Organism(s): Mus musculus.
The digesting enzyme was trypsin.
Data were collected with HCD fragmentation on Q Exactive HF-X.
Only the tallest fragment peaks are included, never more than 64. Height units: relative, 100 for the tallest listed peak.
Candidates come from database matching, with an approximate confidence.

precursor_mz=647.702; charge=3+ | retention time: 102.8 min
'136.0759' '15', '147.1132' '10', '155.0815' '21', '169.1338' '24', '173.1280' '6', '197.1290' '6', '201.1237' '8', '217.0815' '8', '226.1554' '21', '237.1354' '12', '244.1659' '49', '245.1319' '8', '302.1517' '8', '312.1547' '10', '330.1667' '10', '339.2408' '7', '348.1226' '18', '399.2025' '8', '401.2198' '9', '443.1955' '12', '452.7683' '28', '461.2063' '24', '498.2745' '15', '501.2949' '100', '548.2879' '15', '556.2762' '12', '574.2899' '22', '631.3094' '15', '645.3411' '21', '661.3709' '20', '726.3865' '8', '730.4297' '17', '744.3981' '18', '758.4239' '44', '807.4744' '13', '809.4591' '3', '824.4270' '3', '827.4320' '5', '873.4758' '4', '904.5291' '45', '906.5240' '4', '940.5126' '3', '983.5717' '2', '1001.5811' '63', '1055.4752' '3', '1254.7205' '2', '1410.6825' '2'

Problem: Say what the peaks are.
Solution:
147.1132: y_1 +K
244.1659: y_2 +P
807.4744: y_7
904.5291: y_8 +P
452.7683: y_8 2+
1001.5811: y_9 +P
501.2949: y_9 2+
1254.7205: y_12 +GPV
201.1237: b_2 +IS
330.1667: b_3 +E
461.2063: b_4 +M
574.2899: b_5 +L
744.3981: b_7 +LG
940.5126: b_9 +PV
226.1554: y_2-H2O
339.2408: y_3-H2O
312.1547: b_3-H2O
443.1955: b_4-H2O
556.2762: b_5-H2O
726.3865: b_7-H2O
173.1280: a_2
155.0815: GP internal
169.1338: PV-CO internal
197.1290: PV internal
217.0815: SE internal
245.1319: ML internal
302.1517: PGF internal
348.1226: SEM internal
399.2025: PPGF internal
401.2198: PGFV internal
498.2745: PPGFV internal
548.2879: PGFVF internal
645.3411: PPGFVF internal
661.3709: PGFVFL internal

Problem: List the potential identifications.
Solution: ISEMLLGPVPPGFVFLPK
Certainty: almost certain, 99%
Other contenders: none close

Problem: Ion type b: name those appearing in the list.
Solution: b2, b3, b4, b5, b7 and b9.

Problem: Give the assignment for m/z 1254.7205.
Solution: The peak at m/z 1254.7205 is y_12: the last 12 residues (GPVPPGFVFLPK), charge 1+.

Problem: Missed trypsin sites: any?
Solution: No missed cleavages.